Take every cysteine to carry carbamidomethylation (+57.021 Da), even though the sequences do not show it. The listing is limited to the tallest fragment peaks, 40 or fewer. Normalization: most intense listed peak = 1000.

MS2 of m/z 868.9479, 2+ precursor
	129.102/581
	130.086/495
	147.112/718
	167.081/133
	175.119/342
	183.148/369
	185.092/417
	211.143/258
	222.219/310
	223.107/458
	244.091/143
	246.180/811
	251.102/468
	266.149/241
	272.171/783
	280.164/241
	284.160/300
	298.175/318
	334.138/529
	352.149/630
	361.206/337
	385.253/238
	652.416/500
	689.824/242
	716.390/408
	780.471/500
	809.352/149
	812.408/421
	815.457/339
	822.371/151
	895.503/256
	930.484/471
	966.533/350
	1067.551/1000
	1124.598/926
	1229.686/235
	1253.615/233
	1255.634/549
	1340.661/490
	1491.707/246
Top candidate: IPSVSWHDVGGLQDVK
Conf.: 99%
Could also be: none close
Chemical formula: C78H121N21O24; Precursor error: -4.7 ppm; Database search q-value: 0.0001; Protein match: Peroxisomal ATPase PEX6 (Pex6, Q99LC9); Residues: 700-715; Precursor neutral mass: 1735.881 Da; Residues whose order the peaks leave open: G10-Q13
Marked peaks: {"1067.551": "y10", "246.180": "y2", "147.112": "y1", "129.102": "y1-H2O", "130.086": "y1-NH3", "1340.661": "y12", "930.484": "y9", "812.408": "y15 2+", "185.092": "internal-PS", "716.390": "y7", "183.148": "a2", "815.457": "y8", "361.206": "y3", "298.175": "b3", "284.160": "internal-PSV", "211.143": "b2", "1491.707": "b14", "266.149": "internal-PSV-H2O", "280.164": "b3-H2O", "1253.615": "y11", "244.091": "internal-QD", "167.081": "internal-PS-H2O"}
Further peaks fit a co-eluting peptide: SYTMMGTADQPGLIPR, 2+, precursor 869.41. Ions: y1 175.119, b2 251.102, y2 272.171, b3 352.149, y3 385.253, y6 652.416, y7 780.471, y9 966.533, y11 1124.598, y12 1255.634

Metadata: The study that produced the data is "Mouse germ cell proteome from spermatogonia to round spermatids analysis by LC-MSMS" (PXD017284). Sample species: Mus musculus. Sample conditions: material: male germ cells; fraction: fraction 3. Proteolysis was carried out with trypsin. The instrument was Q Exactive HF, and the fragmentation method was HCD.